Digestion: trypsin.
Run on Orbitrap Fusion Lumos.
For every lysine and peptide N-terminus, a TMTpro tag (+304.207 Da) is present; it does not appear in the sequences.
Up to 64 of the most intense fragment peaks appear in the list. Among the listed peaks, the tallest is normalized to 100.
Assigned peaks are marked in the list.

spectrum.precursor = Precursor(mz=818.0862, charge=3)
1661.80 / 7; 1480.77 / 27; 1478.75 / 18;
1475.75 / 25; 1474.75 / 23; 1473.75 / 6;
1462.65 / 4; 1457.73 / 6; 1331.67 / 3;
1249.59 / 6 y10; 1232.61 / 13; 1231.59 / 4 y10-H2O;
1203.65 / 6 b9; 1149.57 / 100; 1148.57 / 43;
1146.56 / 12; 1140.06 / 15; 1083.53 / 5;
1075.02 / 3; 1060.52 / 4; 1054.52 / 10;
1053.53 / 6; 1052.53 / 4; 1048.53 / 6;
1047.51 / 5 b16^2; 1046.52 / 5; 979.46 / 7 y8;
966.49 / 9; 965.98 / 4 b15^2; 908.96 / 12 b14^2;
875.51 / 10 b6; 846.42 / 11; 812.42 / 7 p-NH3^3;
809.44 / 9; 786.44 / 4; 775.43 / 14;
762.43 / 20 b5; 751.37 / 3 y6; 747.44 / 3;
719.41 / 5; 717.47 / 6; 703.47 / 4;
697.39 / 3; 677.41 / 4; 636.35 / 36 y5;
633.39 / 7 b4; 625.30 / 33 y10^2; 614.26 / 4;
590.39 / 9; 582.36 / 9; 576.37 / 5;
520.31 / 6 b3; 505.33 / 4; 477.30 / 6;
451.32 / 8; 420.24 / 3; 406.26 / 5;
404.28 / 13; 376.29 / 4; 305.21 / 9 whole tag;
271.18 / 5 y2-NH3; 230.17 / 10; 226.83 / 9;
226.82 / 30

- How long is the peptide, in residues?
  It contains 19 residues.

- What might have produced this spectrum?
  GGTLELVNDNRNNDNYALR [99%]
Likely interfering peptide: VTATEMDMK, 2+, precursor 817.44. Ions: y1 451.32, b2 505.33, b3 576.37, y2 582.36, b4 677.41, y3 697.39, b7 1052.53